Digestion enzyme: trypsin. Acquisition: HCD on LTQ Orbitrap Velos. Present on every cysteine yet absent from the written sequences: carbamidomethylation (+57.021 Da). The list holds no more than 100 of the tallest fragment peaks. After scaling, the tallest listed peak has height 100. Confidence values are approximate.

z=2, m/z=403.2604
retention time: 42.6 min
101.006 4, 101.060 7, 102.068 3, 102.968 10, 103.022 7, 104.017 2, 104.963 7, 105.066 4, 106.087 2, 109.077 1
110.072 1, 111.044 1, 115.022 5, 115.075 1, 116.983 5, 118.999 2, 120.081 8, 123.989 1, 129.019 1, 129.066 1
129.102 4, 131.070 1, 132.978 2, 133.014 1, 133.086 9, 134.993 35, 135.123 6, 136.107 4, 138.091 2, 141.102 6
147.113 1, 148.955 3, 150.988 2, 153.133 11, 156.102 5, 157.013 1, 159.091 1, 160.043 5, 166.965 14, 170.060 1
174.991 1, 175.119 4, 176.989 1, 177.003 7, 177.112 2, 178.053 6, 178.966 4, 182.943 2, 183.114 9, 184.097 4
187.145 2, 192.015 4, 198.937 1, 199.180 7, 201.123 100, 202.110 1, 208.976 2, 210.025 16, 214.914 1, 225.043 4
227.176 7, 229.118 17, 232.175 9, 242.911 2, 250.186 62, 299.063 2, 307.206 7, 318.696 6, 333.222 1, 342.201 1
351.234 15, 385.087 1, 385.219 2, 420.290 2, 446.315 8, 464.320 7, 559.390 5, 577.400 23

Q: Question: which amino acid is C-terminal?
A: Lysine, symbol K.

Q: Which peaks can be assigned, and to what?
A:
- 153.133: y1 +K(+6.02)
- 250.186: y2 +P
- 351.234: y3 +T
- 464.320: y4 +L
- 577.400: y5 +L
- 229.118: b2 +DL
- 342.201: b3 +L
- 135.123: y1-H2O
- 136.107: y1-NH3
- 232.175: y2-H2O
- 333.222: y3-H2O
- 559.390: y5-H2O
- 201.123: a2
- 199.180: internal-LL-CO
- 227.176: internal-LL

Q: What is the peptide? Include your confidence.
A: DLLLTPK(+6.02), probability 0.99

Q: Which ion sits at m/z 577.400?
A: At m/z 577.400 the ion is y5, which denotes the last 5 residues (LLTPK), charge 1+.

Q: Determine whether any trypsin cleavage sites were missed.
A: None were missed.

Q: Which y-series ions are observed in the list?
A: y1, y2, y3, y4 and y5.